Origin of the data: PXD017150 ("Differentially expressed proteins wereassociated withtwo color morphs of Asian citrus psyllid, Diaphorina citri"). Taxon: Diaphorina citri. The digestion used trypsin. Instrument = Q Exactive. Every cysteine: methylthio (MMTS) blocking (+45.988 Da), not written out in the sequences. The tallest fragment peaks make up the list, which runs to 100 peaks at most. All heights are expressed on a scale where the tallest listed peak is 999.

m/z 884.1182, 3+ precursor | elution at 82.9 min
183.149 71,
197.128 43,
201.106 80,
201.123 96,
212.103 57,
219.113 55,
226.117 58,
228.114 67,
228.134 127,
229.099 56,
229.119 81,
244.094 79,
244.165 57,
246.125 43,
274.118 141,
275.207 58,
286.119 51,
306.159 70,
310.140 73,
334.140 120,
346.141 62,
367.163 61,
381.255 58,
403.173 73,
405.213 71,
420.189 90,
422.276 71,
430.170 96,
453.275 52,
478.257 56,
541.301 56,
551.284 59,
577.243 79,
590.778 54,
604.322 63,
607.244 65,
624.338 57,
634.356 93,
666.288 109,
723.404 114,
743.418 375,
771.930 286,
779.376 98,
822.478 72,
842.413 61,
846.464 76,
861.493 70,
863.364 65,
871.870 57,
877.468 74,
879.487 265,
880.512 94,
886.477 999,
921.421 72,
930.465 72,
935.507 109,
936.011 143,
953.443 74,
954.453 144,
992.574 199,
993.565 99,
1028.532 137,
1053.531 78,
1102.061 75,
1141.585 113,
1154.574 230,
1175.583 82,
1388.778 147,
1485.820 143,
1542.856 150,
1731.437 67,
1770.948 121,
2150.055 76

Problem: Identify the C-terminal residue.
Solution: K, lysine.

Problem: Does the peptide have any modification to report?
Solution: No modifications to list.

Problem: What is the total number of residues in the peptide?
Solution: Residues: 25.

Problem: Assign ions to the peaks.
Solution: 275.207 -> y2, 422.276 -> y3, 723.404 -> y6, 822.478 -> y7, 879.487 -> y8, 992.574 -> y9, 1388.778 -> y13, 1485.820 -> y14, 743.418 -> y14²⁺, 1542.856 -> y15, 771.930 -> y15²⁺, 1770.948 -> y17, 935.507 -> y18²⁺, 1028.532 -> y20²⁺, 1102.061 -> y21²⁺, 666.288 -> b6, 861.493 -> y8-H2O, 877.468 -> y17-NH3²⁺, 244.094 -> b3-H2O, 430.170 -> b4-H2O, 577.243 -> b5-H2O, 310.140 -> internal PPD, 334.140 -> internal FAD, 367.163 -> internal GPPD, 936.011 -> y18²⁺+i

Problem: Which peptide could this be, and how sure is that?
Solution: SSSWFADVPMGPPDAILGVTEAFKK (highly likely)

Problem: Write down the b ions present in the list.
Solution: b6.

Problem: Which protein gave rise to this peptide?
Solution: Aspartate aminotransferase, mitochondrial (LOC103520387, A0A3Q0JFS4), residues 33 to 57.

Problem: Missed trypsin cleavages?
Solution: The number of missed sites is 1: after K24.